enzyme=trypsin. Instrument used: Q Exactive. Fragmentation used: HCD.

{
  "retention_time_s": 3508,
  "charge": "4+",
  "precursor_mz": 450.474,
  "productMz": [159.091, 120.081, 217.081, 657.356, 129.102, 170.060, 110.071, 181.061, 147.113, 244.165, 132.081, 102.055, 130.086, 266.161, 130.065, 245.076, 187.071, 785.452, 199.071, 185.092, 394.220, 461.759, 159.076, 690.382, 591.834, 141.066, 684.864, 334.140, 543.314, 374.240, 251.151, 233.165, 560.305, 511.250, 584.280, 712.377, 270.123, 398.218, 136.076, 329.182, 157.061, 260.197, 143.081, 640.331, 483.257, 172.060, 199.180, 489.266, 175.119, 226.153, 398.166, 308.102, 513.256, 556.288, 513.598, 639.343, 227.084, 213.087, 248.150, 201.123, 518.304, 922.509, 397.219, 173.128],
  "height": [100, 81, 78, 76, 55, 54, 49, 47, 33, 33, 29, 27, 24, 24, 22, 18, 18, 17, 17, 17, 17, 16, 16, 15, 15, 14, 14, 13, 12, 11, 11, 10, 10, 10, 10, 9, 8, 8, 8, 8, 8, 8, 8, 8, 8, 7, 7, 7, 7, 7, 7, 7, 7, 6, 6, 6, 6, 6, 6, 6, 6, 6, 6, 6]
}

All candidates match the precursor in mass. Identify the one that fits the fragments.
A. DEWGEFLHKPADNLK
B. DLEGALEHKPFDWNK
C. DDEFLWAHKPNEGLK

A, DEWGEFLHKPADNLK. The b and y ions that match come to 14 for A, 1 for B and 8 for C.

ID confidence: almost certain, 99%
Fragment assignments:
159.091,immonium W
120.081,immonium F
217.081,a2
657.356,y6
129.102,y1-H2O
110.071,immonium H
147.113,y1
102.055,immonium E
130.086,y1-NH3
266.161,int HK
245.076,b2
187.071,int GE
785.452,y7
461.759,y8^2
159.076,int GE-CO
591.834,y10^2
684.864,y12^2
334.140,int GEF
374.240,y3
251.151,int LH
560.305,y5
511.250,int PADNL
398.218,int FLH
329.182,y6^2
260.197,y2
640.331,y6-NH3
489.266,y4
226.153,int KP
398.166,int PADN
639.343,y6-H2O
518.304,y9^2
922.509,y8